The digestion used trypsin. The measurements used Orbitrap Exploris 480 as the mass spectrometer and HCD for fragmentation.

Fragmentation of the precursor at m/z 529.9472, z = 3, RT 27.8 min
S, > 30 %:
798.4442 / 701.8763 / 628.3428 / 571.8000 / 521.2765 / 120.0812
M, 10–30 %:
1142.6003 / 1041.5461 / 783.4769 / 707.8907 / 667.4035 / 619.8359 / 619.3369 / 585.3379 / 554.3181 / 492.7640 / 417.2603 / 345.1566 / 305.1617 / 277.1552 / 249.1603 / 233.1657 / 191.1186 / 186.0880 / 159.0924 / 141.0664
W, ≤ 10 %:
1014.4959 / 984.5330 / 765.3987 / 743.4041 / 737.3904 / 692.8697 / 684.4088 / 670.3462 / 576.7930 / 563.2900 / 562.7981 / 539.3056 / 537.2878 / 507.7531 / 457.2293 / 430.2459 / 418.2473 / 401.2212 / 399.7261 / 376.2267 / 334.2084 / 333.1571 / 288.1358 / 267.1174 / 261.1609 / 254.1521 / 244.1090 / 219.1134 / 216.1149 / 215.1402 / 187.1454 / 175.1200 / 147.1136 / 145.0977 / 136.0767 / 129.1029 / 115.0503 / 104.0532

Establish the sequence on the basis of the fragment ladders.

Precursor m/z 529.9472, charge 3+, neutral mass 1586.820 Da.

From the C-terminus, the y series, with water plus one proton (19.018) as its origin:
y1 175.1200: +156.1022 = R
y3 417.2603: +242.1403 = possibly E + L/I, or K + N (order not shown)
y4 554.3181: +137.0578 = H
y5 667.4035: +113.0854 = L/I
y6 798.4442: +131.0407 = M
y7 984.5330: +186.0888 = W
y8 1041.5461: +57.0131 = G
y9 1142.6003: +101.0542 = T
The gap from the last y ion to the whole peptide (MH+) is 445.23, which corresponds to residues not identified by this step

b series, reading in from the N-terminus, initial value a proton (1.007):
b ion 115.0503: +114.0430 = tentatively N, or G + G
b ion 186.0880: +71.0377 = A
b ion 333.1571: +147.0691 = F

Joining the ladders at b 333.1571 and y 1142.6003: 113.08 = L/I

What the steps support is (114.0430 Da)AFLTGWMLH(242.1403 Da)R; they leave the rest open. L = Leu or Ile.

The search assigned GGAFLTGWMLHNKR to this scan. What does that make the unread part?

The gap of 114.0430 is GG, calculated 114.043.
The gap of 242.1403 is NK, calculated 242.138.
Peptide mass: 1586.814 Da (calculated).

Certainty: 0.99
Identified fragments:
y9^2	571.8000
imm F	120.0812
y10^2	628.3428
y8^2	521.2765
y6	798.4442
y11^2	701.8763
y4	554.3181
y5	667.4035
b3	186.0880
imm W	159.0924
int. FL-28	233.1657
int. AF-28	191.1186
y8	1041.5461
y3	417.2603
a4	305.1617
y7^2	492.7640
y9	1142.6003
int. TGW	345.1566
y10-17^2	619.8359
y10-18^2	619.3369
y6^2	399.7261
b2	115.0503
b4	333.1571
int. GW	244.1090
y9-17^2	563.2900
y7	984.5330
int. AF	219.1134
int. FL	261.1609
y9-18^2	562.7981
int. LT	215.1402
y11-18^2	692.8697
y12^2	737.3904
int. LT-28	187.1454
y1	175.1200
y5^2	334.2084
int. GW-28	216.1149
imm M	104.0532
y4-17	537.2878